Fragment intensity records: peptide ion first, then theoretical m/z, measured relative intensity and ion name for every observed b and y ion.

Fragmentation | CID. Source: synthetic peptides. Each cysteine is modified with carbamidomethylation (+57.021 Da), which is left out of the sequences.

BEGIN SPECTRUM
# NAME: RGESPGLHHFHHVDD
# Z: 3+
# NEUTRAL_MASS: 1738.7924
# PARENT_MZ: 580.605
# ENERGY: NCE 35
172.090/1 [b3^2+],
214.130/2 [b2],
243.103/1 [y4^2+],
249.072/4 [y2],
264.132/1 [b5^2+],
292.643/1 [b6^2+],
311.633/1 [y5^2+],
343.172/3 [b3],
348.140/5 [y3],
349.185/1 [b7^2+],
385.167/1 [y6^2+],
417.714/14 [b8^2+],
430.204/2 [b4],
453.696/18 [y7^2+],
485.199/20 [y4],
486.244/24 [b9^2+],
522.226/13 [y8^2+],
527.257/5 [b5],
559.778/14 [b10^2+],
584.279/2 [b6],
607.279/1 [y10^2+],
622.258/8 [y5],
628.308/74 [b11^2+],
655.805/2 [y11^2+],
697.363/100 [b7],
699.321/5 [y12^2+],
746.371/9 [b13^2+],
763.842/1 [y13^2+],
769.326/12 [y6],
792.353/3 [y14^2+],
803.885/1 [b14^2+],
834.422/19 [b8],
906.385/12 [y7],
971.481/2 [b9],
1043.444/1 [y8],
1118.549/2 [b10],
1213.550/1 [y10],
1255.608/1 [b11]
END SPECTRUM

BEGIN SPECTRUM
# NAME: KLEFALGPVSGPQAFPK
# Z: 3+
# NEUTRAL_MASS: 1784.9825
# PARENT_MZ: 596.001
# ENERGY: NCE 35
186.118/1 [b3^2+],
231.639/1 [y4^2+],
242.186/1 [b2],
244.166/27 [y2],
295.171/1 [b5^2+],
295.668/1 [y5^2+],
344.195/18 [y6^2+],
371.229/6 [b3],
372.706/16 [y7^2+],
380.224/6 [b7^2+],
391.234/26 [y3],
416.222/40 [y8^2+],
428.750/16 [b8^2+],
462.271/7 [y4],
478.284/58 [b9^2+],
514.282/53 [y10^2+],
518.297/8 [b4],
521.800/55 [b10^2+],
542.793/74 [y11^2+],
550.311/44 [b11^2+],
589.334/12 [b5],
590.330/8 [y5],
634.854/4 [y13^2+],
662.867/4 [b13^2+],
687.382/74 [y6],
698.385/47 [b14^2+],
702.419/46 [b6],
708.388/6 [y14^2+],
744.404/100 [y7],
759.440/60 [b7],
772.909/26 [y15^2+],
829.451/5 [y16^2+],
831.436/100 [y8],
856.493/1 [b8],
930.504/8 [y9],
955.561/25 [b9],
1027.557/5 [y10],
1042.593/8 [b10],
1084.579/1 [y11],
1099.615/6 [b11],
1196.667/1 [b12],
1268.700/1 [y13],
1415.768/1 [y14]
END SPECTRUM

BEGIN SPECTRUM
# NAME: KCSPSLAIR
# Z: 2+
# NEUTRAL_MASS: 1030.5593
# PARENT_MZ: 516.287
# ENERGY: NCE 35
175.119/4 [y1],
237.112/2 [b4^2+],
280.182/1 [y5^2+],
288.203/1 [y2],
289.133/10 [b2],
328.708/2 [y6^2+],
337.171/1 [b6^2+],
359.240/7 [y3],
372.689/1 [b7^2+],
376.165/3 [b3],
429.231/1 [b8^2+],
452.239/9 [y8^2+],
472.324/2 [y4],
473.218/1 [b4],
559.356/2 [y5],
560.250/1 [b5],
656.409/43 [y6],
673.334/1 [b6],
743.441/67 [y7],
744.371/26 [b7],
857.455/5 [b8],
903.472/100 [y8]
END SPECTRUM

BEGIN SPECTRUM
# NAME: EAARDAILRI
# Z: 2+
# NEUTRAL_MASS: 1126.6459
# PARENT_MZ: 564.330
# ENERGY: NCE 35
201.087/1 [b2],
272.124/2 [b3],
272.130/2 [b5^2+],
288.203/5 [y2],
364.190/1 [b7^2+],
401.287/5 [y3],
428.225/9 [b4],
464.290/3 [y8^2+],
498.783/100 [b9^2+],
499.809/60 [y9^2+],
514.371/7 [y4],
543.252/42 [b5],
585.408/39 [y5],
614.289/2 [b6],
700.435/14 [y6],
727.373/11 [b7],
840.457/17 [b8],
927.573/1 [y8],
996.559/1 [b9],
998.611/1 [y9]
END SPECTRUM

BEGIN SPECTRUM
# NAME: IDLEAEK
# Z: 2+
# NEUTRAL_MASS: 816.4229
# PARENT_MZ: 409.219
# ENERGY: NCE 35
147.113/2 [y1],
229.118/35 [b2],
276.155/1 [y2],
295.163/1 [y5^2+],
342.202/3 [b3],
347.193/6 [y3],
352.677/1 [y6^2+],
471.245/2 [b4],
476.235/11 [y4],
542.282/1 [b5],
589.319/100 [y5],
671.325/2 [b6],
704.346/46 [y6]
END SPECTRUM

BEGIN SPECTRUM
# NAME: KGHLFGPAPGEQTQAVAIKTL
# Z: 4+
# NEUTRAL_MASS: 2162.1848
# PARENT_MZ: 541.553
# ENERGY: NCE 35
181.126/1 [y3^2+],
186.124/1 [b2],
195.117/1 [b5^3+],
214.124/1 [b6^3+],
218.637/1 [b4^2+],
233.150/10 [y2],
237.668/1 [y4^2+],
246.475/1 [b7^3+],
270.154/1 [b8^3+],
273.186/2 [y5^2+],
292.171/1 [b5^2+],
302.505/1 [b9^3+],
320.682/1 [b6^2+],
322.721/8 [y6^2+],
323.183/3 [b3],
358.239/5 [y7^2+],
361.245/36 [y3],
364.526/1 [b11^3+],
369.208/1 [b7^2+],
404.727/15 [b8^2+],
407.212/3 [b12^3+],
422.269/5 [y8^2+],
440.895/27 [b13^3+],
453.253/2 [b9^2+],
472.792/5 [y9^2+],
474.329/24 [y4],
481.764/1 [b10^2+],
540.283/1 [b16^3+],
545.366/13 [y5],
546.285/10 [b11^2+],
583.335/1 [b5],
601.343/1 [y11^2+],
610.315/12 [b12^2+],
640.357/3 [b6],
644.355/100 [b19^3+],
644.434/100 [y6],
660.030/1 [y19^3+],
660.838/15 [b13^2+],
678.380/82 [y13^2+],
715.471/27 [y7],
724.868/35 [b14^2+],
737.409/1 [b7],
760.386/84 [b15^2+],
790.936/1 [y16^2+],
808.446/5 [b8],
809.920/20 [b16^2+],
843.530/3 [y8],
845.439/43 [b17^2+],
864.470/1 [y17^2+],
901.981/41 [b18^2+],
905.499/1 [b9],
944.578/1 [y9],
962.521/1 [b10],
966.029/2 [b19^2+],
989.541/1 [y19^2+],
1016.552/1 [b20^2+],
1091.563/1 [b11],
1201.679/1 [y11],
1219.622/1 [b12]
END SPECTRUM

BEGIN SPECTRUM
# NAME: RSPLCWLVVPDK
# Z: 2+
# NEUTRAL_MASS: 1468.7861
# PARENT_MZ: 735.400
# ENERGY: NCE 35
244.140/1 [b2],
262.140/4 [y2],
341.193/6 [b3],
359.193/48 [y3],
400.697/1 [b6^2+],
454.277/1 [b4],
457.239/4 [b7^2+],
458.261/12 [y4],
506.773/4 [b8^2+],
508.765/1 [y8^2+],
556.308/2 [b9^2+],
557.329/3 [y5],
604.834/1 [b10^2+],
613.834/1 [y10^2+],
614.308/3 [b5],
657.350/1 [y11^2+],
662.348/1 [b11^2+],
670.413/2 [y6],
800.387/5 [b6],
856.493/1 [y7],
913.471/10 [b7],
1012.540/28 [b8],
1016.523/1 [y8],
1111.608/100 [b9],
1129.607/1 [y9],
1208.661/1 [b10],
1226.660/2 [y10],
1313.692/1 [y11],
1323.688/6 [b11]
END SPECTRUM

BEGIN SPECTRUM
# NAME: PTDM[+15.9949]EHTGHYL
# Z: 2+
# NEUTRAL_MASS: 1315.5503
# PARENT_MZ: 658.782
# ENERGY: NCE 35
199.108/3 [b2],
295.165/8 [y2],
295.650/4 [y5^2+],
314.135/3 [b3],
364.139/1 [b6^2+],
364.180/1 [y6^2+],
428.701/2 [y7^2+],
432.224/13 [y3],
461.170/2 [b4],
489.246/10 [y4],
511.703/28 [b9^2+],
559.732/10 [y9^2+],
590.213/27 [b5],
590.293/27 [y5],
593.235/100 [b10^2+],
610.256/20 [y10^2+],
727.272/19 [b6],
727.352/19 [y6],
828.319/5 [b7],
856.395/1 [y7],
885.341/4 [b8],
1003.430/4 [y8],
1022.400/10 [b9],
1118.457/5 [y9],
1219.505/3 [y10]
END SPECTRUM

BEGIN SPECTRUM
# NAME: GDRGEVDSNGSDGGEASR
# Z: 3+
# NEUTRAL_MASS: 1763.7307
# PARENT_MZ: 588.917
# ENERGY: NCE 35
167.098/1 [y3^2+],
173.056/1 [b2],
175.119/3 [y1],
258.114/1 [b5^2+],
260.130/3 [y5^2+],
262.151/13 [y2],
288.640/2 [y6^2+],
329.157/4 [b3],
333.188/36 [y3],
346.154/20 [y7^2+],
365.162/9 [b7^2+],
386.178/2 [b4],
389.670/21 [y8^2+],
408.678/9 [b8^2+],
418.181/15 [y9^2+],
462.231/20 [y4],
465.699/30 [b9^2+],
494.210/14 [b10^2+],
515.221/32 [b5],
518.718/7 [y11^2+],
519.252/74 [y5],
537.726/57 [b11^2+],
576.232/97 [y12^2+],
576.274/97 [y6],
595.239/2 [b12^2+],
614.289/42 [b6],
623.750/15 [b13^2+],
625.766/7 [y13^2+],
652.261/7 [b14^2+],
690.287/5 [y14^2+],
691.301/100 [y7],
716.782/27 [b15^2+],
718.798/1 [y15^2+],
729.316/44 [b7],
752.301/11 [b16^2+],
778.333/32 [y8],
795.817/5 [b17^2+],
816.348/26 [b8],
835.354/24 [y9],
854.362/1 [y17^2+],
930.391/12 [b9],
949.397/3 [y10],
987.413/4 [b10],
1036.429/1 [y11],
1074.445/3 [b11],
1189.472/1 [b12],
1246.493/1 [b13],
1303.515/1 [b14]
END SPECTRUM

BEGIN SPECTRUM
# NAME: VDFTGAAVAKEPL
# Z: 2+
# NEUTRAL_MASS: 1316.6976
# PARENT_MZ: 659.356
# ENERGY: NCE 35
215.103/1 [b2],
229.155/37 [y2],
358.197/4 [y3],
362.171/1 [b3],
364.221/1 [y7^2+],
428.250/9 [y9^2+],
463.219/3 [b4],
480.761/1 [b10^2+],
486.292/20 [y4],
520.240/1 [b5],
545.282/3 [b11^2+],
552.308/6 [y11^2+],
557.329/29 [y5],
591.277/6 [b6],
593.809/13 [b12^2+],
609.822/1 [y12^2+],
662.314/1 [b7],
727.435/12 [y7],
761.383/20 [b8],
798.472/4 [y8],
832.420/19 [b9],
855.493/9 [y9],
956.541/4 [y10],
960.515/12 [b10],
1089.557/100 [b11],
1103.609/2 [y11],
1186.610/1 [b12],
1218.636/1 [y12]
END SPECTRUM

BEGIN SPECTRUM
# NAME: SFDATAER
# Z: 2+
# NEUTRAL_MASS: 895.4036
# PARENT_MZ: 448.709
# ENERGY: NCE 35
175.119/1 [y1],
235.108/31 [b2],
274.145/1 [y5^2+],
304.162/5 [y2],
331.659/1 [y6^2+],
350.135/16 [b3],
375.199/13 [y3],
405.193/3 [y7^2+],
421.172/13 [b4],
476.246/20 [y4],
522.219/5 [b5],
547.283/18 [y5],
593.257/2 [b6],
662.310/100 [y6],
722.299/1 [b7],
809.379/1 [y7]
END SPECTRUM

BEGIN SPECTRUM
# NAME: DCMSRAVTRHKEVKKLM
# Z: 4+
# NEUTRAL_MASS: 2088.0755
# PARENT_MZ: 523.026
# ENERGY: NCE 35
150.058/3 [y1],
196.122/1 [y3^2+],
206.805/1 [y5^3+],
249.819/1 [y6^3+],
260.170/3 [y4^2+],
263.142/7 [y2],
276.065/20 [b2],
292.518/1 [y7^3+],
309.704/38 [y5^2+],
325.623/4 [b5^2+],
338.204/2 [y8^3+],
359.836/1 [b9^3+],
361.141/5 [b6^2+],
374.225/5 [y6^2+],
390.238/1 [y9^3+],
391.237/11 [y3],
405.522/1 [b10^3+],
407.105/2 [b3],
410.676/1 [b7^2+],
423.920/2 [y10^3+],
438.273/10 [y7^2+],
461.199/4 [b8^2+],
480.622/9 [y12^3+],
506.802/48 [y8^2+],
519.332/1 [y4],
524.257/1 [b13^3+],
532.656/5 [y13^3+],
539.250/5 [b9^2+],
561.666/100 [y14^3+],
566.956/11 [b14^3+],
584.853/3 [y9^2+],
607.779/23 [b10^2+],
609.654/31 [b15^3+],
618.401/19 [y5],
635.377/48 [y10^2+],
647.349/44 [b16^3+],
650.238/6 [b5],
658.690/24 [y16^3+],
671.827/32 [b11^2+],
684.911/9 [y11^2+],
720.429/8 [y12^2+],
721.276/13 [b6],
736.348/39 [b12^2+],
747.443/9 [y6],
785.883/3 [b13^2+],
798.480/1 [y13^2+],
820.344/1 [b7],
841.996/4 [y14^2+],
849.930/15 [b14^2+],
907.516/1 [y15^2+],
913.977/1 [b15^2+],
921.392/1 [b8],
987.532/1 [y16^2+],
1012.597/1 [y8],
1077.493/1 [b9],
1214.552/1 [b10]
END SPECTRUM

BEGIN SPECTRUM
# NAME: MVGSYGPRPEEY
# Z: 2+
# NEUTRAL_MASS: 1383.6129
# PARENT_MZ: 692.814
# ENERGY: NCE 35
231.116/15 [b2],
288.138/5 [b3],
311.124/3 [y2],
375.170/10 [b4],
424.201/2 [y7^2+],
440.166/2 [y3],
473.234/1 [b9^2+],
505.733/3 [y8^2+],
537.219/41 [y4],
538.233/23 [b5],
549.249/3 [y9^2+],
577.759/29 [y10^2+],
595.254/9 [b6],
602.277/84 [b11^2+],
627.293/19 [y11^2+],
693.320/1 [y5],
790.373/50 [y6],
847.394/100 [y7],
848.408/70 [b8],
945.461/1 [b9],
1010.458/39 [y8],
1074.504/10 [b10],
1097.490/11 [y9],
1154.511/83 [y10],
1203.546/7 [b11],
1253.580/4 [y11]
END SPECTRUM